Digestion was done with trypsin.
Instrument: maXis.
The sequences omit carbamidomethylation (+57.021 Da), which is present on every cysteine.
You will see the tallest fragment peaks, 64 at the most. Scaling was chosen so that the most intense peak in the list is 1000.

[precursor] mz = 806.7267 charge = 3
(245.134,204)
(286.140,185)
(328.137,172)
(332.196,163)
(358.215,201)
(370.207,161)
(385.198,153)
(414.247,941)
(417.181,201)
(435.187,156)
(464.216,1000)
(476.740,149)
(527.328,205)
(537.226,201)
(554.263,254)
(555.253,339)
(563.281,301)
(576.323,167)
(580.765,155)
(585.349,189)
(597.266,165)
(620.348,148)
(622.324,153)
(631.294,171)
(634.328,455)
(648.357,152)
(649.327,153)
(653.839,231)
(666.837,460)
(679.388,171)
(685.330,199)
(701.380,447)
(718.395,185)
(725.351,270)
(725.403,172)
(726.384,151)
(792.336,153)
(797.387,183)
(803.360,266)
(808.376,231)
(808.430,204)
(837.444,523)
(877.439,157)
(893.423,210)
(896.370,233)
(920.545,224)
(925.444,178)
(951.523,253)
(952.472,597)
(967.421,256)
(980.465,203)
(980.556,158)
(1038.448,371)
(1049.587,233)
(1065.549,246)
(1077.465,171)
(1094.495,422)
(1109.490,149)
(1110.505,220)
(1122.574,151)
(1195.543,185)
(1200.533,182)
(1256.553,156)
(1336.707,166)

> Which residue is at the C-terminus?
That is lysine (K).

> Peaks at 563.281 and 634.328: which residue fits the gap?
Difference 71.047, in line with alanine (A) (residue mass 71.037).

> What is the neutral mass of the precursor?
2417.158 Da, the result of (m/z minus 1.00728) times 3.

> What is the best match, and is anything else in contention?
PAGNDVIGIDLGTTNSCVAVMEGK (0.99)

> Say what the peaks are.
int GID 286.140 | int VMEG 417.181 | y(4) 464.216 | b(6)-NH3 537.226 | b(6) 554.263 | y(5) 563.281 | y(6) 634.328 | b(7)-H2O 649.327 | b(9) 837.444 | y(8) 893.423 | b(10) 952.472 | y(9) 980.465 | b(11) 1065.549 | y(10)-NH3 1077.465 | y(10) 1094.495 | b(12) 1122.574 | y(11) 1195.543

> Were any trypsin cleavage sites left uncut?
There are none.

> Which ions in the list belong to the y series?
y4, y5, y6, y8, y9, y10 and y11.

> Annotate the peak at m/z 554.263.
Identity of m/z 554.263: b(6) - the first 6 residues (PAGNDV), charge 1+.

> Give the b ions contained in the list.
b6, b9, b10, b11 and b12.